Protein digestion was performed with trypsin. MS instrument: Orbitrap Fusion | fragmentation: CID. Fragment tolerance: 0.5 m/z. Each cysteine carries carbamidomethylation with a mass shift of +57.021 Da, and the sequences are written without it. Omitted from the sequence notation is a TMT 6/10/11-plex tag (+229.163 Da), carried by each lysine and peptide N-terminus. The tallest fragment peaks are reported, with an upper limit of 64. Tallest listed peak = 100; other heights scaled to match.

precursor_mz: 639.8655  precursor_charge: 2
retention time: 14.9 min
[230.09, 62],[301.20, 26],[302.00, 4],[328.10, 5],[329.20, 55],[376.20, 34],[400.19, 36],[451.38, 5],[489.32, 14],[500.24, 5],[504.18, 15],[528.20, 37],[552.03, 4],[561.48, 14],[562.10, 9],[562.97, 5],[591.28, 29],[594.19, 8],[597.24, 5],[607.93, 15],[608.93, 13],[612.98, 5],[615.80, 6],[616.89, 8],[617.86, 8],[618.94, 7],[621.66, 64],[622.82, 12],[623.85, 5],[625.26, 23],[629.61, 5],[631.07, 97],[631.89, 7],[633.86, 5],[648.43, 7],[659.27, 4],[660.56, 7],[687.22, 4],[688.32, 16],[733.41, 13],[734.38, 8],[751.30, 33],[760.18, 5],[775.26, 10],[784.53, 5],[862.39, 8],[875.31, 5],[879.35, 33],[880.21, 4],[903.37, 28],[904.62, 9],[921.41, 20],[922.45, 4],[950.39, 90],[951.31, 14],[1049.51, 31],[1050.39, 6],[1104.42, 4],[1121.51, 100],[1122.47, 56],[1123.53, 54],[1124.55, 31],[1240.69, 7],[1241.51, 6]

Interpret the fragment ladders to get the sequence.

Charge 2+ and m/z 639.8655 put the neutral mass of the precursor at 1277.716 Da.

Start at 19.018 (water plus a proton) and follow the y series from the C-terminus:
y1 376.20: +357.18 = K(+229.16)
y2 504.18: +127.98 = Q
y3 591.28: +87.10 = S
y4 751.30: +160.02 = C(+57.02)
y5 879.35: +128.05 = Q
y6 950.39: +71.04 = A
Subtract the last y ion from the whole peptide (MH+): 328.33 = V with the terminal +229.16

Reading the b ions from the N-terminus, with a proton (1.007) as the start:
b1 329.20: +328.19 = V with the terminal +229.16
b2 400.19: +70.99 = A
b3 528.20: +128.01 = Q
b4 688.32: +160.12 = C(+57.02)
b5 775.26: +86.94 = S
b6 903.37: +128.11 = Q
Mass difference, last b ion to MH+ minus H2O: 357.34 = K(+229.16)

Calculated mass 1277.717 Da; matched peptide VAQCSQK.

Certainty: 0.99
Fragment ions:
376.20,y1
504.18,y2
591.28,y3
751.30,y4
879.35,y5
950.39,y6
329.20,b1
400.19,b2
528.20,b3
688.32,b4
775.26,b5
903.37,b6
862.39,y5-NH3
301.20,a1
500.24,a3
875.31,a6
631.07,p-H2O(2+)
880.21,y5 13C
951.31,y6 13C